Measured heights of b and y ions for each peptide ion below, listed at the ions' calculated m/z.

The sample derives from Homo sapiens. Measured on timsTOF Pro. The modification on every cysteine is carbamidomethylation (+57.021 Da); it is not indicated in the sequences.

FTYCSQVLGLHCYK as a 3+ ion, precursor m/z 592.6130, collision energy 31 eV
249.12   21 b2, 304.14   46 y4^2+, 310.18   45 y2, 389.19   100 y6^2+, 470.21   44 y3, 495.27   59 y8^2+,
607.27   78 y4, 682.83   43 y11^2+, 720.35   20 y5, 764.36   51 y12^2+, 777.37   81 y6, 787.31   20 b6,
815.36   60 b13^2+, 890.46   62 y7, 989.52   47 y8, 1204.61   54 y10

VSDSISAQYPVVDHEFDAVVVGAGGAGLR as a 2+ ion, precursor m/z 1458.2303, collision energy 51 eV
658.36   19 y8, 660.32   71 b7, 757.43   100 y9, 951.44   69 b9, 1026.61   17 y12

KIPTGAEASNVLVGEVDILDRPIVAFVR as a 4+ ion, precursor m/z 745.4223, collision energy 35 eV
534.79   100 b11^2+, 568.35   70 b6, 591.33   57 b12^2+, 640.86   28 b13^2+, 649.90   73 y11^2+, 697.39   62 b7,
704.45   12 y6, 707.41   63 y12^2+, 756.95   39 y13^2+, 801.50   38 y7, 821.47   52 y14^2+, 849.98   69 y15^2+,
899.51   60 y16^2+, 956.06   88 y17^2+, 969.50   63 b10, 1068.57   27 b11, 1280.72   15 b13, 1337.74   43 b14

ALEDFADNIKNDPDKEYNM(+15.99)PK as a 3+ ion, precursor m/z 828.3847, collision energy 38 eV
314.17   70 b3, 391.20   44 y3, 429.20   79 b4, 505.24   13 y4, 569.27   92 y9^2+, 576.27   69 b5,
647.30   48 b6, 668.31   23 y5, 683.80   90 y11^2+, 747.85   62 y12^2+, 797.35   48 y6, 804.39   35 y13^2+,
861.41   38 y14^2+, 876.37   39 b8, 918.93   44 y15^2+, 954.44   94 y16^2+, 989.96   41 b17^2+, 1027.98   90 y17^2+,
1040.47   45 y8, 1085.49   66 y18^2+, 1137.52   35 y9, 1150.01   100 y19^2+, 1252.55   27 y10, 1346.62   47 b12

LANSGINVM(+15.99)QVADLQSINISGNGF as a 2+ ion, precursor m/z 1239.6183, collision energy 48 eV
481.20   84 y5, 556.31   29 b6, 594.29   53 y6, 670.35   100 b7, 708.33   94 y7, 769.42   41 b8,
821.42   22 y8, 908.45   48 y9, 916.46   47 b9, 1036.51   39 y10, 1143.58   22 b11, 1335.65   12 y13,
1442.73   43 b14

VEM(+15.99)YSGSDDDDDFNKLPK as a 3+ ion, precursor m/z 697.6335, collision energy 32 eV
244.17   40 y2, 357.25   37 y3, 373.73   44 y6^2+, 376.15   35 b3, 431.25   100 y7^2+, 599.39   32 y5,
626.25   40 b5, 661.30   48 y11^2+, 683.27   17 b6, 704.82   50 y12^2+, 733.33   42 y13^2+, 746.46   29 y6,
776.84   45 y14^2+, 858.37   62 y15^2+, 861.48   39 y7, 931.89   87 y16^2+, 976.51   8 y8, 996.41   33 y17^2+,
1091.54   34 y9, 1321.59   15 y11, 1552.68   26 y14

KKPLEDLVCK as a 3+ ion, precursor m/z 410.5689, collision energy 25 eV
257.20   69 b2, 307.14   100 y2, 356.21   59 b6^2+, 406.21   96 y3, 467.33   30 b4, 487.25   61 y8^2+,
519.30   69 y4, 596.38   29 b5, 634.32   33 y5, 711.40   35 b6, 763.37   48 y6

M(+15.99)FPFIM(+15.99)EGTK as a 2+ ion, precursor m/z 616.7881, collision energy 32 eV
295.11   21 b2, 305.18   37 y3, 434.22   50 y4, 581.26   75 y5, 694.34   25 y6, 841.41   67 y7,
938.47   100 y8, 1085.53   49 y9

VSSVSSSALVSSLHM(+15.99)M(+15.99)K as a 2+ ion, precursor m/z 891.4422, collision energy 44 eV
274.14   71 b3, 441.18   57 y3, 578.24   56 y4, 705.34   100 b8, 818.43   54 b9, 917.49   46 b10,
1322.64   48 y12

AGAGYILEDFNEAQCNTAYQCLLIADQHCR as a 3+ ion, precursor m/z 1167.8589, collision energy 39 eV
393.67   6 y6^2+, 420.19   100 b5, 450.21   27 y7^2+, 472.21   29 y3, 506.75   60 y8^2+, 533.27   82 b6,
563.30   27 y9^2+, 600.27   36 y4, 643.31   34 y10^2+, 646.36   48 b7, 707.34   26 y11^2+, 715.29   27 y5,
775.40   54 b8, 786.33   24 y6, 788.87   31 y12^2+, 874.91   54 y14^2+, 890.43   56 b9, 899.42   28 y7,
931.94   25 y15^2+, 1011.95   46 y16^2+, 1012.50   14 y8, 1037.49   11 b10, 1075.98   15 y17^2+, 1111.50   29 y18^2+,
1125.58   15 y9, 1151.54   23 b11, 1233.04   26 y20^2+, 1306.58   38 y21^2+, 1364.09   16 y22^2+, 1413.67   23 y11,
1428.61   74 y23^2+, 1485.15   31 y24^2+, 1541.69   13 y25^2+, 1623.23   15 y26^2+

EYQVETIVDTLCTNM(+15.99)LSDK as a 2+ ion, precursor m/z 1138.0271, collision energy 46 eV
262.14   24 y2, 349.17   42 y3, 421.17   100 b3, 462.26   30 y4, 520.24   60 b4, 609.29   28 y5,
649.28   72 b5, 723.33   54 y6, 750.33   43 b6, 824.38   31 y7, 863.41   36 b7, 962.48   83 b8,
984.41   32 y8, 1077.51   7 b9, 1097.50   15 y9, 1178.56   7 b10, 1198.54   20 y10, 1291.64   28 b11,
1313.57   28 y11, 1412.64   16 y12, 1525.72   34 y13, 1626.77   28 y14